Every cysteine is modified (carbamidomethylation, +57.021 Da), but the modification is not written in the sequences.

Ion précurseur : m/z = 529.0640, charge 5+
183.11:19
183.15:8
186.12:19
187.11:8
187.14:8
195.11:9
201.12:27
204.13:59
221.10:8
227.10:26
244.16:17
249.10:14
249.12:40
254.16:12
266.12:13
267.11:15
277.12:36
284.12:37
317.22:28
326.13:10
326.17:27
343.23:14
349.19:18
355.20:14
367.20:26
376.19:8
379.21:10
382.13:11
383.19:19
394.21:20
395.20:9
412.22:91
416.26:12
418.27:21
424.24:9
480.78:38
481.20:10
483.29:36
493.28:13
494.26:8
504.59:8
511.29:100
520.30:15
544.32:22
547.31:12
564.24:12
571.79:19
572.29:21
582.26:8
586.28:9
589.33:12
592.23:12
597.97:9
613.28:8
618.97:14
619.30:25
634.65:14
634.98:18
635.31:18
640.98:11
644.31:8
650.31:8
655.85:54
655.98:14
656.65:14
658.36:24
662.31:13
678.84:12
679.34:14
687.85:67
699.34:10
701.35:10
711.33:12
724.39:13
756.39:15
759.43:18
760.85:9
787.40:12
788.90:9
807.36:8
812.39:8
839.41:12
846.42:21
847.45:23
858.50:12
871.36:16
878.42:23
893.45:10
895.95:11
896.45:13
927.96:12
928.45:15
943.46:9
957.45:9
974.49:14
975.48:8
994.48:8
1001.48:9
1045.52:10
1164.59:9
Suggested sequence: KGPEVFEVDEHPRPQTTM[+15.9949]ETLGK
Assignment confidence: high, 99%
Modifications: oxidation on M18 | Chemical formula: C114H181N31O39S | Theoretical neutral mass: 2640.2854 Da | Error: -0.7 ppm | Explained intensity: 53% | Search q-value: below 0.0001 | Observed mass: 2640.284 Da | Stretches of unproven order: K1-G2, P3-E4, P12-Q15, G22-K23
Interpreted peaks:
* 186.12 = b2
* 187.11 = y2-NH3
* 201.12 = y4-NH3^2
* 204.13 = y2
* 284.12 = internal-GPE
* 317.22 = y3
* 326.17 = internal-PEV
* 382.13 = internal-DEH
* 383.19 = internal-GPEV
* 394.21 = b7^2
* 395.20 = b4-NH3
* 412.22 = b4
* 418.27 = y4
* 481.20 = internal-VDEH
* 483.29 = a5
* 493.28 = b5-H2O
* 494.26 = b5-NH3
* 504.59 = y13^3
* 511.29 = b5
* 547.31 = y5
* 618.97 = y16^3
* 619.30 = y16^3 13C
* 655.85 = y12-CH4SO^2
* 658.36 = b6
* 678.84 = y12-H2O^2
* 679.34 = y12-NH3^2
* 687.85 = y12^2
* 701.35 = internal-PEVFEV
* 724.39 = y13-CH4SO^2
* 756.39 = y13^2
* 787.40 = b7
* 812.39 = y14-NH3^2
* 846.42 = y15-CH4SO^2
* 878.42 = y15^2
* 895.95 = y16-CH4SO^2
* 896.45 = y8
* 927.96 = y16^2
* 928.45 = y16^2 13C
* 974.49 = b17^2
* 1001.48 = b9

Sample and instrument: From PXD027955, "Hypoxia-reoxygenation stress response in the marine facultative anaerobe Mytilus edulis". Sample source (organism): Mytilus edulis. Experimental condition: material: digestive gland mitochondria; extract: phosphoprotein enrichment; treatment: normoxic control. Protease for the digest: trypsin. The data come from Q Exactive.